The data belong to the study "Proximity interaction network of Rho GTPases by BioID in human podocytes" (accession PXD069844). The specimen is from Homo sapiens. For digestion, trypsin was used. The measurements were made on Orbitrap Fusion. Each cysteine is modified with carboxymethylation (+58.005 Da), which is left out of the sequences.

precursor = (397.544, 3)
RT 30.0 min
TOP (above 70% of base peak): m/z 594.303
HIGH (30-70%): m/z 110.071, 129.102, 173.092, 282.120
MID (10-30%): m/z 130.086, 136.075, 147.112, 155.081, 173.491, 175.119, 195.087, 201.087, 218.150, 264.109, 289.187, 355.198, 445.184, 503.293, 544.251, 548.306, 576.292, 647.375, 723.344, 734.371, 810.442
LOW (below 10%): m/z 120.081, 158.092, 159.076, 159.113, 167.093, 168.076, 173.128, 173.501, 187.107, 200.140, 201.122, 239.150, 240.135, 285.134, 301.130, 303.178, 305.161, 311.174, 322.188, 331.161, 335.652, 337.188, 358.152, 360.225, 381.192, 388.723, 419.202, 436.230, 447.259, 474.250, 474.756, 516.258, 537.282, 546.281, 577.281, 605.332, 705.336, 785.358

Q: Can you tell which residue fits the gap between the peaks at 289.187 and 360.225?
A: The gap is 71.038, which matches alanine (A), residue mass 71.037.

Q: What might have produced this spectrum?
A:
#1 VSGHYVTSAAAK - 0.99

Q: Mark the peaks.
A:
| m/z | ion |
|---|---|
| 110.07 | Imm-H |
| 129.10 | y1-H2O+ |
| 130.09 | y1-NH3+ |
| 136.08 | Imm-Y |
| 147.11 | y1+ |
| 159.11 | a2+ |
| 187.11 | b2+ |
| 200.14 | y2-H2O+ |
| 201.12 | y2-NH3+ |
| 218.15 | y2+ |
| 264.11 | int. SGH-H2O |
| 282.12 | int. SGH |
| 289.19 | y3+ |
| 331.16 | int. TSAA |
| 358.15 | int. GHY |
| 360.23 | y4+ |
| 381.19 | b4+ |
| 445.18 | int. SGHY |
| 447.26 | y5+ |
| 474.25 | y9++ |
| 474.76 | y9++ M+1 |
| 516.26 | a5+ |
| 537.28 | y11-H2O++ |
| 544.25 | b5+ |
| 546.28 | y11++ |
| 548.31 | y6+ |
| 647.38 | y7+ |
| 810.44 | y8+ |